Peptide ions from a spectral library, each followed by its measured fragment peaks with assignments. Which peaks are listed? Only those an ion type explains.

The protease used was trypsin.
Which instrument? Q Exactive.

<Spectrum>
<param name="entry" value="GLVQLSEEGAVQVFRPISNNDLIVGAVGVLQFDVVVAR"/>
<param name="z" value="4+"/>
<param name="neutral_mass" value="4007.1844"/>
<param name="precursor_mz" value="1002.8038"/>
<moz>101.071 120.081 129.102 143.117 157.096 171.112 175.118 185.164 213.159 228.133 242.149 246.155 270.182 345.224 398.237 444.290 511.319 543.357 598.358 658.389 805.454 915.502 916.481 933.511 984.493 1046.591 1083.558 1145.677 1202.682 1301.749 1429.802</moz>
<y>10 12 22 17 17 26 44 10 13 38 13 18 10 20 17 26 22 27 10 23 40 9 10 79 15 85 11 23 100 19 23</y>
<ann>"imm Q" "imm F" "int VG-CO" "a2" "int VG" "b2" "y1" "int LV-CO" "int LV" "int VQ" "int QL" "y2" "b3" "y3" "b4" "y4" "b5" "y5" "b6" "y6" "y7" "y8-H2O" "y8-NH3" "y8" "b10" "y9" "b11" "y10" "y11" "y12" "y14"</ann>
</Spectrum>
ID confidence: very strong, 99%

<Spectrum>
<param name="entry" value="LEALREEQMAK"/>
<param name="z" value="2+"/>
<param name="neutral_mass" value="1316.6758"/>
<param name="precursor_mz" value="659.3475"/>
<moz>101.071 104.053 129.102 130.086 147.112 200.139 201.122 215.139 218.150 243.134 349.191 538.283 841.439 969.499 1072.542 1100.538 1143.589 1171.577</moz>
<y>12 42 100 62 99 16 9 40 62 21 12 11 17 52 18 40 20 47</y>
<ann>"imm Q" "imm M" "y1-H2O" "y1-NH3" "y1" "y2-H2O" "y2-NH3" "a2" "y2" "b2" "y3" "y9++" "b7" "b8" "a9" "b9" "a10" "b10"</ann>
</Spectrum>
ID confidence: very strong, 99%

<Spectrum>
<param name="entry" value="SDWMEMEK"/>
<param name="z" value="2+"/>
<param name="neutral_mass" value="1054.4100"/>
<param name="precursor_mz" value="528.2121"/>
<moz>102.055 104.053 129.102 130.086 147.112 159.091 175.071 203.065 233.096 258.146 261.090 371.135 389.144 390.132 392.129 407.195 447.168 518.229 521.173 536.236 667.280 853.356 968.378</moz>
<y>4 4 13 10 17 100 33 24 3 3 5 3 6 2 3 17 8 10 4 19 19 23 5</y>
<ann>"imm E" "imm M" "y1-H2O" "y1-NH3" "y1" "imm W" "a2" "b2" "int ME-CO" "y2-H2O" "int ME" "b3-H2O" "b3" "int EME" "int MEM" "y3" "int WME" "y4-H2O" "int MEME" "y4" "y5" "y6" "y7"</ann>
</Spectrum>
ID confidence: very strong, 99%